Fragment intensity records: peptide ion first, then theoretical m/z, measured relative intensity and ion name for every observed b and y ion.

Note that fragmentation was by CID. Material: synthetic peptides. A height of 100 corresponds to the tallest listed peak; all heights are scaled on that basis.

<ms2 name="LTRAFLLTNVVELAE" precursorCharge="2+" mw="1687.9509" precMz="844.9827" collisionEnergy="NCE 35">
<moz>332.1816 371.2401 442.2773 461.2242 515.8058 560.2926 565.3400 589.3456 614.8743 659.3610 679.3956 702.4297 735.9376 737.9169 771.4561 773.4039 788.4407 815.5138 874.4517 916.5615 987.5357 1030.6044 1100.6198 1129.6729 1228.7412 1357.7838 1470.8679</moz>
<ab>6 3 3 9 2 7 5 8 9 4 44 15 37 2 100 7 3 24 7 13 8 8 9 26 37 24 6</ab>
<assignment>"y3+" "b3+" "b4+" "y4+" "b9++" "y5+" "b10++" "b5+" "b11++" "y6+" "b12++" "b6+" "b13++" "y13++" "b14++" "y7+" "y14++" "b7+" "y8+" "b8+" "y9+" "b9+" "y10+" "b10+" "b11+" "b12+" "b13+"</assignment>
</ms2>

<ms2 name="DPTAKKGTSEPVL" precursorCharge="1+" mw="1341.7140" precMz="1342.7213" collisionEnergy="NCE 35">
<moz>641.3617 698.3832 702.3668 799.4308 830.4618 886.4629 958.5568 1015.5055 1029.5939 1112.5582 1130.6416 1211.6266 1227.6943</moz>
<ab>3 1 4 2 12 2 5 30 4 3 9 13 100</ab>
<assignment>"b6+" "b7+" "y7+" "b8+" "y8+" "b9+" "y9+" "b10+" "y10+" "b11+" "y11+" "b12+" "y12+"</assignment>
</ms2>

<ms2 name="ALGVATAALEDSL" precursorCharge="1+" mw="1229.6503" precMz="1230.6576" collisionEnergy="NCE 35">
<moz>412.2554 513.3031 576.2875 584.3402 647.3246 655.3774 718.3618 768.4614 819.4094 890.4465 897.5040 989.5150 1012.5309 1046.5364 1099.5630 1159.6205</moz>
<ab>3 4 2 11 4 26 6 35 14 8 47 2 80 15 100 4</ab>
<assignment>"b5+" "b6+" "y5+" "b7+" "y6+" "b8+" "y7+" "b9+" "y8+" "y9+" "b10+" "y10+" "b11+" "y11+" "b12+" "y12+"</assignment>
</ms2>

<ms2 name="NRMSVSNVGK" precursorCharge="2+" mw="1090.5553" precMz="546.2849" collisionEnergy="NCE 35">
<moz>204.1343 252.6425 271.1513 302.1767 303.2027 338.1658 345.6927 395.1872 402.1918 417.2456 444.7214 473.2322 489.2238 504.2776 588.2922 603.3461 675.3243 690.3781 789.3672 821.4186 888.4356 945.4571</moz>
<ab>36 1 6 2 14 4 2 3 32 11 8 8 15 19 25 5 30 21 63 17 100 55</ab>
<assignment>"y2+" "y5++" "b2+" "y6++" "y3+" "b6++" "y7++" "b7++" "b3+" "y4+" "b8++" "b9++" "b4+" "y5+" "b5+" "y6+" "b6+" "y7+" "b7+" "y8+" "b8+" "b9+"</assignment>
</ms2>

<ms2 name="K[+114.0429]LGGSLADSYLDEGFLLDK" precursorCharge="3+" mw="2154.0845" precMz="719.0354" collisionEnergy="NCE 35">
<moz>244.6576 262.1397 318.1918 356.2292 371.2163 375.2238 413.2507 428.7298 468.7373 470.2722 472.2458 488.3079 525.2793 553.7775 557.3042 606.8110 610.3195 635.3763 650.3270 667.8329 670.3882 692.3978 707.8405 732.3542 741.4254 743.3590 760.8650 799.9011 821.4404 834.3992 843.4171 856.4523 871.9278 890.9412 900.4385 936.4673 943.4843 947.4833 956.9806 1004.9968 1049.5514 1106.5476 1212.6146 1219.6317 1299.6467</moz>
<ab>3 29 2 9 1 37 3 3 2 3 9 42 22 20 7 15 40 31 13 47 14 61 21 11 15 7 23 6 31 22 1 14 2 70 7 100 13 93 1 51 56 21 6 6 2</ab>
<assignment>"y4++" "y2+" "y5++" "b2+" "b7++" "y3+" "b3+" "b8++" "y8++" "b4+" "b9++" "y4+" "y9++" "b10++" "b5+" "y10++" "b11++" "y5+" "y11++" "b12++" "b6+" "y6+" "y12++" "b13++" "b7+" "y13++" "b14++" "y14++" "y7+" "b15++" "y15++" "b8+" "y16++" "b16++" "y17++" "y8+" "b9+" "b17++" "y18++" "b18++" "y9+" "b10+" "y10+" "b11+" "y11+"</assignment>
</ms2>

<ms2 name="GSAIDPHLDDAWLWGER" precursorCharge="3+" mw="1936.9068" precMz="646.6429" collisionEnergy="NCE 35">
<moz>216.0979 304.1616 329.1819 330.6768 361.1830 423.7165 444.2089 459.2350 511.2329 516.7485 541.2617 547.2623 574.2620 630.8040 639.7911 660.3464 678.3206 696.3331 699.3335 747.8599 789.3728 791.4046 805.3734 817.8835 846.4257 861.9153 882.4048 897.4339 917.4628 1092.4956 1278.5750 1391.6591</moz>
<ab>1 1 4 6 19 7 10 1 2 2 2 65 3 13 9 21 2 57 3 100 26 2 49 5 6 50 3 38 1 5 5 1</ab>
<assignment>"b3+" "y2+" "b4+" "y5++" "y3+" "y6++" "b5+" "y7++" "b10++" "y8++" "b6+" "y4+" "y9++" "y10++" "b12++" "y5+" "b7+" "b13++" "y11++" "y12++" "b14++" "b8+" "y13++" "b15++" "y6+" "y14++" "b16++" "y15++" "y7+" "b11+" "b12+" "b13+"</assignment>
</ms2>